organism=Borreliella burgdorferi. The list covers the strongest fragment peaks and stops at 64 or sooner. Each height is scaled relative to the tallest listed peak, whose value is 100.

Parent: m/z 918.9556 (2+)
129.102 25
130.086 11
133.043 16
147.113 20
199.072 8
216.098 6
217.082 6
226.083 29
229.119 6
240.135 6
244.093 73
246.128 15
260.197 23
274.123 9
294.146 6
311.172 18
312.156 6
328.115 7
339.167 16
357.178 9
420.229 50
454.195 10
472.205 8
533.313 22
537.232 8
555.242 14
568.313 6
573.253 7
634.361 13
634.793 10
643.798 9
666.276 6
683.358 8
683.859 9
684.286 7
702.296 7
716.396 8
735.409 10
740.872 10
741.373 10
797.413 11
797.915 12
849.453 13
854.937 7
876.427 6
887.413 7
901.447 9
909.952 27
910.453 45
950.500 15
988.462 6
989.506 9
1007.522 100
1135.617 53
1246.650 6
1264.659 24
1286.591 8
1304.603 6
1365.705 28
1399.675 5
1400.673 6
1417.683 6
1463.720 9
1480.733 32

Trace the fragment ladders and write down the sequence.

The precursor appears at m/z 918.9556 with charge 2+; its neutral mass is 1835.897 Da.

y ions in order from the C-terminus, measured from water plus a proton (19.018):
y1 147.113: +128.095 = K
y2 260.197: +113.084 = L/I
y3 420.229: +160.032 = C(+57.02)
y4 533.313: +113.084 = L/I
y5 634.361: +101.048 = T
y6 735.409: +101.048 = T
y7 849.453: +114.044 = N
y8 950.500: +101.047 = T
y9 1007.522: +57.022 = G
y10 1135.617: +128.095 = K
y11 1264.659: +129.042 = E
y12 1365.705: +101.046 = T
y13 1480.733: +115.028 = D
From the end of the y ladder to the whole peptide (MH+): 356.17 = a gap, left open

b series (read from the N-terminus; start 1.007, a proton):
b2 244.093: +243.086 = possibly D + Q, or E + N, or G + W
b3 357.178: +113.085 = L/I
b4 472.205: +115.027 = D
b5 573.253: +101.048 = T
b6 702.296: +129.043 = E
b8 887.413: +185.117 = possibly G + K
b9 988.462: +101.049 = T
b 1304.603: +316.141 = possibly C(+57.02) + R
b 1417.683: +113.080 = L/I
(MH+ - H2O) less the final b ion: 401.21 = a gap, left open

Sequence with mass gaps: [243.086 Da]LDTEKGTNTTLC(cam)LK. Each L may be isoleucine.

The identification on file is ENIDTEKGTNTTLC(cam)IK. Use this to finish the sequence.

243.086 Da is EN, whose residues add up to 243.086.
Whole peptide: calculated 1835.893 Da, measured 1835.897.

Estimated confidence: 99%
Fragment annotation: 129.102 -> y1-H2O, 130.086 -> y1-NH3, 133.043 -> imm C(cam), 147.113 -> y1, 199.072 -> internal DT-H2O, 216.098 -> a2, 217.082 -> internal DT, 226.083 -> b2-H2O, 229.119 -> internal ID, 244.093 -> b2, 246.128 -> internal LC(cam)-CO, 260.197 -> y2, 274.123 -> internal LC(cam), 339.167 -> b3-H2O, 357.178 -> b3, 420.229 -> y3, 454.195 -> b4-H2O, 472.205 -> b4, 533.313 -> y4, 555.242 -> b5-H2O, 568.313 -> y10++, 573.253 -> b5, 634.361 -> y5, 643.798 -> b12-H2O++, 683.358 -> y12++, 683.859 -> y12++ isotope, 684.286 -> b6-H2O, 702.296 -> b6, 735.409 -> y6, 740.872 -> y13++, 741.373 -> y13++ isotope, 797.413 -> y14++, 797.915 -> y14++ isotope, 849.453 -> y7, 887.413 -> b8, 909.952 -> parent-H2O++, 910.453 -> parent-H2O++ isotope, 950.500 -> y8, 988.462 -> b9, 989.506 -> y9-H2O, 1007.522 -> y9, 1135.617 -> y10, 1246.650 -> y11-H2O, 1264.659 -> y11, 1286.591 -> b12-H2O, 1304.603 -> b12, 1365.705 -> y12, 1399.675 -> b13-H2O, 1400.673 -> b13-H2O isotope, 1417.683 -> b13, 1463.720 -> y13-NH3, 1480.733 -> y13